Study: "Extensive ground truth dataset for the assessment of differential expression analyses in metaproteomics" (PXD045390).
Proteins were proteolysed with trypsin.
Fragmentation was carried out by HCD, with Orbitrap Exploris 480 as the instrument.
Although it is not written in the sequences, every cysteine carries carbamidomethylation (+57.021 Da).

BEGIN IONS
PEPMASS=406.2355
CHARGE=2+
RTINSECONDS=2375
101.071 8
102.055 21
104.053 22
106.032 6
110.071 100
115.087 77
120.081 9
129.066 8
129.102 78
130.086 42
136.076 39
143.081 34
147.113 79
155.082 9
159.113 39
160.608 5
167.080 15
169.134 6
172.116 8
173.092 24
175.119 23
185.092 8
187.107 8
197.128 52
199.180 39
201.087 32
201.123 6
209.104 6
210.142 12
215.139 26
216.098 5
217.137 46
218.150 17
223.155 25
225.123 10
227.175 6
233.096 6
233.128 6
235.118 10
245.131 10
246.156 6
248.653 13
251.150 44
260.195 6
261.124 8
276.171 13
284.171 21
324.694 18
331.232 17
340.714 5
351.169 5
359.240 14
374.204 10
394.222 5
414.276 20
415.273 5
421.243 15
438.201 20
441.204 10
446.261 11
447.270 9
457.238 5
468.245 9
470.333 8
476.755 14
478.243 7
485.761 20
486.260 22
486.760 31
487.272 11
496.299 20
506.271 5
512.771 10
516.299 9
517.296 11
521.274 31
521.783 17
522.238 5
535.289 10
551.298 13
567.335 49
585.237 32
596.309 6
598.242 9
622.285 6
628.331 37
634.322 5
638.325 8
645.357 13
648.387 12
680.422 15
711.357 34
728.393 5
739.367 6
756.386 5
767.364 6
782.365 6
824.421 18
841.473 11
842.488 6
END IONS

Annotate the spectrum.
- imm(M), 104.05
- imm(H), 110.07
- y1, 175.12
- a2, 217.14
- b2, 245.13
- y2, 246.16
- y4²⁺, 248.65
- y5²⁺, 284.17
- y6²⁺, 340.71
- y3, 359.24
- y4, 496.30
- y5, 567.34
- y6, 680.42

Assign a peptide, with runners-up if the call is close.
MLAHIAR
Confidence: 99%

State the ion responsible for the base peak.
m/z 110.071 is imm(H): the immonium ion of histidine.

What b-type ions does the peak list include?
b2.

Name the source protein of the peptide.
Sulfite reductase (cysI, Q1MGY5, Rhizobium johnstonii), residues 70 to 76; it is shared, with other genes numbering 17.

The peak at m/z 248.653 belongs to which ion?
The signal at m/z 248.653 corresponds to y4²⁺, namely the last 4 residues (HIAR), charge 2+.